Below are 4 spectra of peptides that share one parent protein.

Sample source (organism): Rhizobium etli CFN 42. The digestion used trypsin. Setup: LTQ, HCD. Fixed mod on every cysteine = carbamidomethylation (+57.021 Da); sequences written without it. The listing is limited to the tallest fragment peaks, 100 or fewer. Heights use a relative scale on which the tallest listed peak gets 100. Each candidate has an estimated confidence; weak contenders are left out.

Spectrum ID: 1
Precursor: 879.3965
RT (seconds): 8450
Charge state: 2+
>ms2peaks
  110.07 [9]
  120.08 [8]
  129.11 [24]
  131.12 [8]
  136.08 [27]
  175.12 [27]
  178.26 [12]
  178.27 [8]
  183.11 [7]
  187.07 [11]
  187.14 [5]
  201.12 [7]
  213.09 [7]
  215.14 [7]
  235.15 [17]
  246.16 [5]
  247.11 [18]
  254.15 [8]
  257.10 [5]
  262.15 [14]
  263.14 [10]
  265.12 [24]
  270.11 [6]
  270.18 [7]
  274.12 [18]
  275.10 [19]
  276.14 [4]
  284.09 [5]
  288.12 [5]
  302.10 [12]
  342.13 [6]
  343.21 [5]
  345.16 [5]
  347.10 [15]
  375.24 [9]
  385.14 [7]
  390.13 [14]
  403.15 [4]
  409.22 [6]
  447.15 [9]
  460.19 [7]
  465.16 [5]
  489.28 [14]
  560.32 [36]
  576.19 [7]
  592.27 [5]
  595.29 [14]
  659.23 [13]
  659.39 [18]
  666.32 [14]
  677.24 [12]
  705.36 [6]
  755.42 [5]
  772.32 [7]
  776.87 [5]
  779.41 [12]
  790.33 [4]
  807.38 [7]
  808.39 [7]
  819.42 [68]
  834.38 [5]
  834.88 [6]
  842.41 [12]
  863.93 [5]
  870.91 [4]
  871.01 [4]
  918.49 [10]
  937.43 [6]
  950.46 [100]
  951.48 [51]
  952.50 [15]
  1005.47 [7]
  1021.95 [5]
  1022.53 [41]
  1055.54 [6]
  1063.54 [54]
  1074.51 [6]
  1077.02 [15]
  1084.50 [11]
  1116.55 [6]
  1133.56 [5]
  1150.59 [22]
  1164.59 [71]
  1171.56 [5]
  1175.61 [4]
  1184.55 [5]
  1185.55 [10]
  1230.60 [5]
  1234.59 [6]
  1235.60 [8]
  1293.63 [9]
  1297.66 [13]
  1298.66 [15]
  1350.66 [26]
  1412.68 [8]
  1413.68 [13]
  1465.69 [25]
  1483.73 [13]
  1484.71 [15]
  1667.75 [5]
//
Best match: EYDGETLMCVANLSR - 0.99
Peak identities: 175.12 y1 | 262.15 y2 | 375.24 y3 | 489.28 y4 | 560.32 y5 | 659.39 y6 | 819.42 y7 | 950.46 y8 | 1063.54 y9 | 1164.59 y10 | 1293.63 y11 | 1350.66 y12 | 1465.69 y13 | 465.16 b4 | 275.10 b2-H2O | 390.13 b3-H2O | 447.15 b4-H2O | 576.19 b5-H2O | 677.24 b6-H2O | 790.33 b7-H2O | 265.12 a2 | 183.11 internal-LS-H2O | 187.07 internal-GE | 187.14 internal-TL-CO | 201.12 internal-LS | 215.14 internal-TL | 270.11 internal-GET-H2O | 284.09 internal-DGE-H2O | 288.12 internal-GET | 302.10 internal-DGE | 403.15 internal-DGET | 136.08 imm Y

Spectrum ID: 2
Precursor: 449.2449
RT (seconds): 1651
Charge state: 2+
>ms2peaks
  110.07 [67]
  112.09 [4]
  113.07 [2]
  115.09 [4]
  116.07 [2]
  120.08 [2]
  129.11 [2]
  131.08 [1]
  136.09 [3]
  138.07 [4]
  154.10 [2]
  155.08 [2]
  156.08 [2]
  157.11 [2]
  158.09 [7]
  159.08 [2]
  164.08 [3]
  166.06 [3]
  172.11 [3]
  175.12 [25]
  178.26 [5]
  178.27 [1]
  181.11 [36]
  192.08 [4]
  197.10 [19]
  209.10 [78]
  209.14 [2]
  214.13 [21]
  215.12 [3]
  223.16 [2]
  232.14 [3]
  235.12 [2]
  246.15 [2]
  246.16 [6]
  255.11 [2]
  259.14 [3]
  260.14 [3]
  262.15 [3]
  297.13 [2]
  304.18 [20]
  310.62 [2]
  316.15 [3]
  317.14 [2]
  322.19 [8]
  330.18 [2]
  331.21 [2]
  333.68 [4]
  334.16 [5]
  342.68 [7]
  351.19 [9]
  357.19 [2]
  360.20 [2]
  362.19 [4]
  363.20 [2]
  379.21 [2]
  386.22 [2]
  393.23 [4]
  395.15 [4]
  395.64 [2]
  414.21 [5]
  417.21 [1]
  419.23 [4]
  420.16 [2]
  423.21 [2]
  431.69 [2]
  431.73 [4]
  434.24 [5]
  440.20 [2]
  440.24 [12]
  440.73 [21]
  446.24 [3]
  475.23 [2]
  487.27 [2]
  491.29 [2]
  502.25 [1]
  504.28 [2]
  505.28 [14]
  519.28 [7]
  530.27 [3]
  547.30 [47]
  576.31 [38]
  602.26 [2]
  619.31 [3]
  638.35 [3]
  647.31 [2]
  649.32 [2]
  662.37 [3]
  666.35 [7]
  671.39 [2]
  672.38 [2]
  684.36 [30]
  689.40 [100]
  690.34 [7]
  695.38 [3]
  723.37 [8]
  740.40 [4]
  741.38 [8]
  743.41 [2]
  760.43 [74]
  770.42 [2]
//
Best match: GRHPAFGR - 0.98
Peak identities: 175.12 y1 | 232.14 y2 | 379.21 y3 | 547.30 y5 | 684.36 y6 | 342.68 y6++ | 214.13 b2 | 351.19 b3 | 519.28 b5 | 260.14 b5++ | 666.35 b6 | 333.68 b6++ | 723.37 b7 | 362.19 b7++ | 157.11 y1-H2O | 158.09 y1-NH3 | 215.12 y2-NH3 | 530.27 y5-NH3 | 197.10 b2-NH3 | 334.16 b3-NH3 | 502.25 b5-NH3 | 649.32 b6-NH3 | 491.29 a5 | 638.35 a6 | 695.38 a7 | 440.24 precursor-H2O++ | 440.73 precursor-NH3++ | 110.07 imm H | 112.09 imm R-NH3 | 120.08 imm F
Further peaks fit a co-eluting peptide: HALAASATR (2+, m/z 449.25): 209.10 b2 | 322.19 b3 | 393.23 b4 | 434.24 y4 | 505.28 y5 | 576.31 y6 | 689.40 y7 | 760.43 y8

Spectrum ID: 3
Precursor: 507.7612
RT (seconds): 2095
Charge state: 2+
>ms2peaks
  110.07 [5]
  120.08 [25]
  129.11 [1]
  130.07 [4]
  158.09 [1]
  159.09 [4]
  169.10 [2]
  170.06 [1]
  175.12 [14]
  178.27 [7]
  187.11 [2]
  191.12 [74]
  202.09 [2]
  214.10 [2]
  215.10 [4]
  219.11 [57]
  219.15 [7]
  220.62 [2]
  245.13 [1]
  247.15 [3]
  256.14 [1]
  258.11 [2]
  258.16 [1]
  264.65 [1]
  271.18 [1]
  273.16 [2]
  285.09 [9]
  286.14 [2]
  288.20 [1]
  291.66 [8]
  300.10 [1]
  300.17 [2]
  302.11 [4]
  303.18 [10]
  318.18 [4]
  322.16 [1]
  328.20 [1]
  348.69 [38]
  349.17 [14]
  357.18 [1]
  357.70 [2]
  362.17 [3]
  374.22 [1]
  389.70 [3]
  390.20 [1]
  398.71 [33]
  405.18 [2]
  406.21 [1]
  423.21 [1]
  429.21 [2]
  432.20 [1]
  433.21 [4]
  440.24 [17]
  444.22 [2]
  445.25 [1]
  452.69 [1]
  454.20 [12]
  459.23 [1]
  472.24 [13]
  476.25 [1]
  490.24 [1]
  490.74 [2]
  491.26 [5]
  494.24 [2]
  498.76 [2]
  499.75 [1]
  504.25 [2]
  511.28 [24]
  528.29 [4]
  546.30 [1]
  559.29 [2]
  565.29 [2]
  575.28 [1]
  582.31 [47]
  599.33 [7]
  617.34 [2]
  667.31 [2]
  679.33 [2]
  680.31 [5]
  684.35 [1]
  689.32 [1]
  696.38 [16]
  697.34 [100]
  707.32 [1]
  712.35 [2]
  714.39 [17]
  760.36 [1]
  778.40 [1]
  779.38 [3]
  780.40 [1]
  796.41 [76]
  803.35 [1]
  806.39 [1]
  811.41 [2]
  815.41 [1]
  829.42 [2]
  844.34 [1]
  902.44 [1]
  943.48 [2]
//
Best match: AFVDAAHQR - 0.99
Peak identities: 175.12 y1 | 303.18 y2 | 440.24 y3 | 511.28 y4 | 256.14 y4++ | 582.31 y5 | 291.66 y5++ | 697.34 y6 | 349.17 y6++ | 796.41 y7 | 398.71 y7++ | 943.48 y8 | 472.24 y8++ | 219.11 b2 | 318.18 b3 | 433.21 b4 | 504.25 b5 | 575.28 b6 | 712.35 b7 | 158.09 y1-NH3 | 423.21 y3-NH3 | 565.29 y5-NH3 | 679.33 y6-H2O | 680.31 y6-NH3 | 778.40 y7-H2O | 779.38 y7-NH3 | 389.70 y7-H2O++ | 390.20 y7-NH3++ | 300.17 b3-H2O | 191.12 a2 | 476.25 a5 | 684.35 a7 | 498.76 precursor-H2O++ | 187.11 internal-VD-CO | 215.10 internal-VD | 219.15 internal-FV-CO | 247.15 internal-FV | 258.11 internal-DAA | 286.14 internal-VDA | 357.18 internal-VDAA | 362.17 internal-FVD | 110.07 imm H | 120.08 imm F

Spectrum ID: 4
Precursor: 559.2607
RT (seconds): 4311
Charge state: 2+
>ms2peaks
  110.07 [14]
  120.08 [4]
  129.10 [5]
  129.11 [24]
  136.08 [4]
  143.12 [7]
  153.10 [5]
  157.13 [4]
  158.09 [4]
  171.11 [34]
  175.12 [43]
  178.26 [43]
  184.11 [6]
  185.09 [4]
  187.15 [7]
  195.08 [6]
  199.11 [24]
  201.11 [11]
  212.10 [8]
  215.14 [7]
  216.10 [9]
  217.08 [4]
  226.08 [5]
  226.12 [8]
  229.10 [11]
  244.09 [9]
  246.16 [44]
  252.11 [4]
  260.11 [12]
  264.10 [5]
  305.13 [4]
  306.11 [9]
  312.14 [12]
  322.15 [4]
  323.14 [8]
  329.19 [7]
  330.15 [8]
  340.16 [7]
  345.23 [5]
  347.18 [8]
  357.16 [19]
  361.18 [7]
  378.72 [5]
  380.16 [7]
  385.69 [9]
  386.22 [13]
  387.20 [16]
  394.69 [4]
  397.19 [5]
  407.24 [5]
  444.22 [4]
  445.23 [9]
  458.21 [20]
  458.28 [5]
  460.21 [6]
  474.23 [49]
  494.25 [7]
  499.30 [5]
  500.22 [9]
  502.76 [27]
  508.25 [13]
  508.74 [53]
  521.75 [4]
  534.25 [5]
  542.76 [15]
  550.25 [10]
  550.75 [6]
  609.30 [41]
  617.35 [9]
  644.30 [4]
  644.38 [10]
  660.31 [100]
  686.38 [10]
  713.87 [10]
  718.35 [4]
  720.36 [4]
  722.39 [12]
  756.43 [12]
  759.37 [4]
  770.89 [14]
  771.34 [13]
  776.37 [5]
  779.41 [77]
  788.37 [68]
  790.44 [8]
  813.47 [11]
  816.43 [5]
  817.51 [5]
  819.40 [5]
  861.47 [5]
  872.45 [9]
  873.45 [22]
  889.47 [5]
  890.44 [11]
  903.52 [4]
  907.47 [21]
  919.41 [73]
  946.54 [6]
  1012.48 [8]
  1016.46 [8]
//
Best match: TPMQWSPDR - 0.99
Peak identities: 175.12 y1 | 387.20 y3 | 474.23 y4 | 660.31 y5 | 788.37 y6 | 394.69 y6++ | 919.41 y7 | 460.21 y7++ | 1016.46 y8 | 508.74 y8++ | 199.11 b2 | 330.15 b3 | 458.21 b4 | 158.09 y1-NH3 | 771.34 y6-NH3 | 385.69 y6-H2O++ | 500.22 y8-NH3++ | 312.14 b3-H2O | 171.11 a2 | 550.25 precursor-H2O++ | 550.75 precursor-NH3++ | 185.09 internal-SP | 201.11 internal-PM-CO | 229.10 internal-PM | 260.11 internal-MQ | 357.16 internal-PMQ
Further peaks fit a co-eluting peptide: NPQGITFDAR (2+, m/z 559.79): 212.10 b2 | 246.16 y2 | 340.16 b3 | 361.18 y3 | 397.19 b4 | 508.25 y4 | 609.30 y5 | 722.39 y6 | 779.41 y7 | 907.47 y8

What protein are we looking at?
Maltokinase (RHE_PF00276, Q2JZ20).

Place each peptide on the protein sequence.
AFVDAAHQR (92-100), TPMQWSPDR (402-410), GRHPAFGR (461-468), EYDGETLMCVANLSR (487-501).

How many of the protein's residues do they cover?
41 of its 1093 residues (4%).